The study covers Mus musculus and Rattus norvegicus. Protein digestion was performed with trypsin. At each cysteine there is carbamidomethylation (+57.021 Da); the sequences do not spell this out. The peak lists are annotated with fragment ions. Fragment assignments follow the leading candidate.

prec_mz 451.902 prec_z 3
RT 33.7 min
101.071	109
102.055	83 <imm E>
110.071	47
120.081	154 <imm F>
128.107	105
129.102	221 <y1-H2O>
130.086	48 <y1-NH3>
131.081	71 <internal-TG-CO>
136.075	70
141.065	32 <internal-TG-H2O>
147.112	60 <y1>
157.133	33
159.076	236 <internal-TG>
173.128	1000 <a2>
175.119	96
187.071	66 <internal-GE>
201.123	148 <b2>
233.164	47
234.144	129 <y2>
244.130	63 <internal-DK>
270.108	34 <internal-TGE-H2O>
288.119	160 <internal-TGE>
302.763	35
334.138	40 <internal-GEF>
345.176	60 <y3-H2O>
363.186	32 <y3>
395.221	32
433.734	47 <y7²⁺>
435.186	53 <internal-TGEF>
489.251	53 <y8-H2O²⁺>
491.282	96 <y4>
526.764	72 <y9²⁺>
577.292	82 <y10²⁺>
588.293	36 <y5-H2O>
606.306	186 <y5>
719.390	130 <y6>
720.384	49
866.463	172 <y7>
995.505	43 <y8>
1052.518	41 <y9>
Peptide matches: {"TVTGEFIDKESK": 0.99}
Elemental formula: C59H96N14O22 | Monoisotopic mass: 1352.6824 Da | Intensity explained: 85% | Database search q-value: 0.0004 | Residues whose order the peaks leave open: T1-V2